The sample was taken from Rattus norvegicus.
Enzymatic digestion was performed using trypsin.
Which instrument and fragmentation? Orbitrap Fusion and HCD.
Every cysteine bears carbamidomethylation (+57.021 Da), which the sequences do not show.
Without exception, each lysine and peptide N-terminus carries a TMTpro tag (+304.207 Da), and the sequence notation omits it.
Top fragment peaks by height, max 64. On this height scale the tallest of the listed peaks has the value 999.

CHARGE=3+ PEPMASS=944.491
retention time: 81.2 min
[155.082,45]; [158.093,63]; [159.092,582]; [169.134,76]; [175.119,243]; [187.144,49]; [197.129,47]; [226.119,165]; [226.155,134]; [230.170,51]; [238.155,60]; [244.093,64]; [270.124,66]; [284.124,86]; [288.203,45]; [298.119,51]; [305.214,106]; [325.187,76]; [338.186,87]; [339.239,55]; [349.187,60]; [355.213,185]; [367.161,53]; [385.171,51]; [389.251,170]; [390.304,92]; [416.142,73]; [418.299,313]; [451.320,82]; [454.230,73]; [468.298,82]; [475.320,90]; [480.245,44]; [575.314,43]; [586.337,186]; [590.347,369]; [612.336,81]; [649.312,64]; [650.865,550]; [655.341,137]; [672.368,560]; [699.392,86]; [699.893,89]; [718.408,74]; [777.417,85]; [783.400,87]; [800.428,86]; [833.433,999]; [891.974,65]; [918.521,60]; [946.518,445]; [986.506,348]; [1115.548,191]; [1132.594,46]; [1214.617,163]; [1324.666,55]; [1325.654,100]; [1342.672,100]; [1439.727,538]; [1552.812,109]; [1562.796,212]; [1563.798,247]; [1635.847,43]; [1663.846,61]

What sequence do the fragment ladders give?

The precursor ion (m/z 944.491, charge 3+) has a neutral mass of 2830.451 Da.

y ions: C-terminus first, starting mass water plus a proton (19.018):
y1 175.119: +156.101 = R
y2 288.203: +113.084 = L/I
y3 389.251: +101.048 = T
y? 575.314: +186.063 = a gap that may be W, or A + D, or E + G (this step gives no order)
y? 672.368: +97.054 = P
y? 800.428: +128.060 = Q
y? 986.506: +186.078 = W
y? 1115.548: +129.042 = E
y? 1214.617: +99.069 = V
y? 1342.672: +128.055 = Q
y? 1439.727: +97.055 = P
y? 1552.812: +113.085 = L/I
Whole peptide (MH+) minus the last y ion: 1278.65 = a gap of unknown composition

We read the b series from the N-terminus, starting from a proton (1.007):
b1 418.299: +417.292 = L/I with the terminal +304.21
b2 475.320: +57.021 = G
b3 590.347: +115.027 = D
b4 718.408: +128.061 = Q
b5 833.433: +115.025 = D
b6 946.518: +113.085 = L/I
b7 1132.594: +186.076 = W

The complement of y 1552.812 lies 147.06 from b 1132.594: M(+15.99)

What the steps support is LGDQDLWM[+15.9949]LPQVEWQP[186.063]TLR; they leave the rest open. Read L as L or I.

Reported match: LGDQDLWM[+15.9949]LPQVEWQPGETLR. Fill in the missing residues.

Gap 186.063 -> GE (186.064)
Calculated mass 2830.428 Da; observed 2830.451 Da.

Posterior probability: 0.90
Marked peaks:
ion	m/z
b5	833.43
imm W	159.09
y6	672.37
y12	1439.73
b6	946.52
b3	590.35
y8	986.51
b1	418.30
y1	175.12
y9	1115.55
y3	389.25
internal PQ	226.12
y10	1214.62
y6-NH3	655.34
y13	1552.81
whole tag	305.21
y11	1342.67
y11-NH3	1325.65
a1	390.30
b2	475.32
y7-NH3	783.40
internal PGE	284.12
y7	800.43
internal PQV	325.19
b4	718.41
internal GDQD	416.14
internal PQVE	454.23
internal DQ	244.09
y1-NH3	158.09
a6	918.52
y11-H2O	1324.67
internal PGET	385.17
b7	1132.59
y2	288.20
internal PG	155.08
y5	575.31
y14-CH4SO	1635.85